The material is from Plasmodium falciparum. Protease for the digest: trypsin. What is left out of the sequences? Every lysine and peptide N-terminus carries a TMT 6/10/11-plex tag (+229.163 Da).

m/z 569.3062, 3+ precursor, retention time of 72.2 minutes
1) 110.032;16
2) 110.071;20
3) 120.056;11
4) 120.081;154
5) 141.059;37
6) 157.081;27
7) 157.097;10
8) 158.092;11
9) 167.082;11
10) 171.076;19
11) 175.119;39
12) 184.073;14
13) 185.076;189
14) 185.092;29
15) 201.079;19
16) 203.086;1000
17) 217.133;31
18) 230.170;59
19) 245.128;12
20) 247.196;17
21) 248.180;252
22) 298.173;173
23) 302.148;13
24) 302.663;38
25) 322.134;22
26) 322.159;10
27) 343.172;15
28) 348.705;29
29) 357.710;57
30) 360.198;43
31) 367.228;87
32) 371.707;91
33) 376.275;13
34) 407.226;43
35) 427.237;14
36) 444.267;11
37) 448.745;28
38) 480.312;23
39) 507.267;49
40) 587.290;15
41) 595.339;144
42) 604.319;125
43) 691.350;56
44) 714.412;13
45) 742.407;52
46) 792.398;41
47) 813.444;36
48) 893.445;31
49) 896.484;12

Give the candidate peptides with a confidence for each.
HIDFATTSPFGGAR
Conf.: 0.90

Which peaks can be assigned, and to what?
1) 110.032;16 unassigned
2) 110.071;20 H immonium
3) 120.056;11 unassigned
4) 120.081;154 F immonium
5) 141.059;37 unassigned
6) 157.081;27 unassigned
7) 157.097;10 int. SP-CO
8) 158.092;11 y1-NH3
9) 167.082;11 int. SP-H2O
10) 171.076;19 unassigned
11) 175.119;39 y1
12) 184.073;14 unassigned
13) 185.076;189 unassigned
14) 185.092;29 int. SP
15) 201.079;19 unassigned
16) 203.086;1000 unassigned
17) 217.133;31 int. PF-CO
18) 230.170;59 tag ion
19) 245.128;12 int. PF
20) 247.196;17 unassigned
21) 248.180;252 unassigned
22) 298.173;173 b3²⁺
23) 302.148;13 int. PFG
24) 302.663;38 y6²⁺
25) 322.134;22 unassigned
26) 322.159;10 unassigned
27) 343.172;15 y4-NH3
28) 348.705;29 unassigned
29) 357.710;57 unassigned
30) 360.198;43 y4
31) 367.228;87 b1
32) 371.707;91 b4²⁺
33) 376.275;13 unassigned
34) 407.226;43 b5²⁺
35) 427.237;14 unassigned
36) 444.267;11 unassigned
37) 448.745;28 b6-H2O²⁺
38) 480.312;23 b2
39) 507.267;49 y5
40) 587.290;15 y6-NH3
41) 595.339;144 b3
42) 604.319;125 y6
43) 691.350;56 y7
44) 714.412;13 a4
45) 742.407;52 b4
46) 792.398;41 y8
47) 813.444;36 b5
48) 893.445;31 y9
49) 896.484;12 b6-H2O